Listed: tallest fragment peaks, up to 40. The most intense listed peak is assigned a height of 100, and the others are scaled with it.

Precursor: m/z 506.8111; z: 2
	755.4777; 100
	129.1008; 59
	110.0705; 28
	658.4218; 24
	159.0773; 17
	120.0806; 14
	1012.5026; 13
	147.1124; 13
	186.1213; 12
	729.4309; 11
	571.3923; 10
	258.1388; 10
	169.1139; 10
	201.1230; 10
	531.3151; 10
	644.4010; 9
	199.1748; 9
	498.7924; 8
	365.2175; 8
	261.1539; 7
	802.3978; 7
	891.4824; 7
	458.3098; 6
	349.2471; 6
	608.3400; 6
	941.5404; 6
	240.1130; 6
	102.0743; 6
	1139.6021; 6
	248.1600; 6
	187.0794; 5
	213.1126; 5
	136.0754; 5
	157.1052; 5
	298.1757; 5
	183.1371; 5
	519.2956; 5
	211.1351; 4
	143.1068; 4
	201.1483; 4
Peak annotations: y4 (458.31), y5 +L (571.39), y6 +S (658.42), y7 +P (755.48), b2 +SA (159.08), int PSL (298.18)
Interpretation: SAVPSLVLAR
Conf.: high, 99%
Mods: none
Formula: C45H81N13O13
Error: -0.0 ppm
Matched intensity: 33%
Backbone bonds with an ion: 5 of 9

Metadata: Digestion: trypsin.